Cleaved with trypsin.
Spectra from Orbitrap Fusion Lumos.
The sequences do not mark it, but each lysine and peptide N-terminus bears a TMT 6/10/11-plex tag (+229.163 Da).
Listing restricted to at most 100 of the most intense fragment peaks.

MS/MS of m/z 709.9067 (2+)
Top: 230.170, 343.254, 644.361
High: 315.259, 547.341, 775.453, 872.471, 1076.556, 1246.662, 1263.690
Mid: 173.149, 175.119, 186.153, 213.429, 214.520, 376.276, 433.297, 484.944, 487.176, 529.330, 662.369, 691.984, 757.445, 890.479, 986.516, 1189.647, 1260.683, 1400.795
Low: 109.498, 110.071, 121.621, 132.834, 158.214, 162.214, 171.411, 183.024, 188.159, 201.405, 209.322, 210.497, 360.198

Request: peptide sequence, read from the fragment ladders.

Precursor m/z 709.9067 at 2+ works out to 1417.799 Da neutral mass.

y ions, from the C-terminus, starting at water plus a proton (19.018):
y1 376.276: +357.258 = K(+229.16)
y2 433.297: +57.021 = G
y3 547.341: +114.044 = N
y4 662.369: +115.028 = D
y5 775.453: +113.084 = L/I
y6 890.479: +115.026 = D
y7 1076.556: +186.077 = W
How far from the last y ion to MH+? 342.25 = L/I with the terminal +229.16

b series read N-terminus first; origin at a proton (1.007):
b1 343.254: +342.247 = L/I with the terminal +229.16
b2 529.330: +186.076 = W
b3 644.361: +115.031 = D
b4 757.445: +113.084 = L/I
b5 872.471: +115.026 = D
b6 986.516: +114.045 = N
What is left from the last b ion to MH+ less water: 414.28 = possibly G + K(+229.16) (order not shown)

Matched to LWDLDNGK, 1417.797 Da calc. The ladders do not distinguish L from I.

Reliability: 99%
Fragment matches:
| m/z | ion |
|---|---|
| 376.276 | y1 |
| 433.297 | y2 |
| 547.341 | y3 |
| 662.369 | y4 |
| 775.453 | y5 |
| 890.479 | y6 |
| 1076.556 | y7 |
| 343.254 | b1 |
| 529.330 | b2 |
| 644.361 | b3 |
| 757.445 | b4 |
| 872.471 | b5 |
| 986.516 | b6 |
| 315.259 | a1 |
| 230.170 | cleaved tag |